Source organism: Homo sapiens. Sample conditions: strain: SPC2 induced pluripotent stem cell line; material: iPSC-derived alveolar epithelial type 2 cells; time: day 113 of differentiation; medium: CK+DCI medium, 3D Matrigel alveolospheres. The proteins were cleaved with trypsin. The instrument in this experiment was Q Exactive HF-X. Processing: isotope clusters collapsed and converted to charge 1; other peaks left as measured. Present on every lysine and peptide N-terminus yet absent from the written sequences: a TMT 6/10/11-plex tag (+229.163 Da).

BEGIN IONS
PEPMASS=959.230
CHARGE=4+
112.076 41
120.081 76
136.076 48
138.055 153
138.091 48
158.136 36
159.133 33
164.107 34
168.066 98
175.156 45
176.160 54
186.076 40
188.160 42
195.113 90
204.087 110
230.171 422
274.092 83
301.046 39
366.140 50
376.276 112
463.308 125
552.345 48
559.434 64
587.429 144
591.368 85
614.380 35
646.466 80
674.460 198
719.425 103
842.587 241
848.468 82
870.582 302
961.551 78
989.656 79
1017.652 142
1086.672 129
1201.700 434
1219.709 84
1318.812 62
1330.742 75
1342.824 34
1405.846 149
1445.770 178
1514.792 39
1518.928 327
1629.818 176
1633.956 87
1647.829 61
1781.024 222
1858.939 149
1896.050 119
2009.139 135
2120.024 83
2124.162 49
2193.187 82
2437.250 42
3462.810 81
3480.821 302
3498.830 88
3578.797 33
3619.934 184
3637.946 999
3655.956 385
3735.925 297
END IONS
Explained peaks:
- y1 +K, 376.28
- y2 +S, 463.31
- y3 +Q, 591.37
- y4 +Q, 719.43
- y5 +E, 848.47
- y6 +L, 961.55
- y7 +K, 1318.81
- y8 +S, 1405.85
- y9 +I, 1518.93
- y10 +D, 1633.96
- y11 +F, 1781.02
- y12 +D, 1896.05
- y13 +L, 2009.14
- y14 +D, 2124.16
- b1 +K, 587.43
- b2 +S, 674.46
- b4 +PV, 870.58
- b5 +F, 1017.65
- y15-H3PO4, 2193.19
- y17-H3PO4, 2437.25
- b6-H3PO4, 1086.67
- b7-H3PO4, 1201.70
- b8-H3PO4, 1330.74
- b9-H3PO4, 1445.77
- a1, 559.43
- a2, 646.47
- a4, 842.59
- a5, 989.66
- immonium F, 120.08
- tag ion, 230.17
Best hit: KSPVFS(ph)DEDS(ph)DLDFDISKLEQQSK
Confidence: 99%
Lower-ranked matches: none found
PTMs: phosphorylation on S6 and phosphorylation on S10
Chemical formula: C151[13C]16H267N33[15N]4O60P2
Monoisotopic mass: 3832.8872 Da
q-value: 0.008
Source protein: U3 small nucleolar ribonucleoprotein protein MPP10 (MPHOSPH10, O00566)
Species: Homo sapiens
Order taken from the database: P3-V4, S6-S10